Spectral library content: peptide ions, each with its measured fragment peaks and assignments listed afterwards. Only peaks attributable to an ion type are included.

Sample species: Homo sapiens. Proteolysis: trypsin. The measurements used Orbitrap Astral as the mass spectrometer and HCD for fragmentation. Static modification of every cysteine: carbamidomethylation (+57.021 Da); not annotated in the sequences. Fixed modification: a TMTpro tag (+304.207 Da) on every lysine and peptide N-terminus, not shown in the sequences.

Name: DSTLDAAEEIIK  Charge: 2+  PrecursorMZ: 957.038
305.215	54	tag ion
330.131	14	internal-AEE
420.242	58	b1
451.319	100	y1
564.402	93	y2
608.317	28	b3
677.486	16	y3
721.402	36	b4
806.525	39	y4
836.432	69	b5
907.470	75	b6
935.576	18	y5
978.506	78	b7
1006.607	18	y6
1077.648	42	y7
1107.551	43	b8
1236.584	90	b9
1349.688	62	b10
1406.822	14	y10
Assignment confidence: 0.99

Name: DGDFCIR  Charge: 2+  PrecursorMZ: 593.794
112.086	7	imm R-NH3
120.081	21	imm F
158.092	13	y1-NH3
175.119	62	y1
271.177	11	y2-NH3
288.203	10	y2
305.212	4	tag ion
308.107	8	internal-FC
420.242	14	b1
431.208	13	y3-NH3
448.234	8	y3
480.152	6	internal-GDFC
578.276	7	y4-NH3
584.788	4	prec-H2O^2+
693.305	6	y5-NH3
710.326	5	y5
739.359	29	b4
750.325	5	y6-NH3
767.349	100	y6
871.392	7	a5
899.387	20	b5
Assignment confidence: 0.99

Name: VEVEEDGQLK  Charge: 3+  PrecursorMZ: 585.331
173.054	7	internal-DG
186.088	10	internal-GQ
305.213	7	tag ion
404.284	14	b1
451.319	100	y1
533.323	52	b2
564.406	48	y2
632.394	44	b3
675.438	9	y3-NH3
732.464	15	y4-NH3
761.439	46	b4
890.479	16	b5
1062.529	15	b7
Assignment confidence: 0.99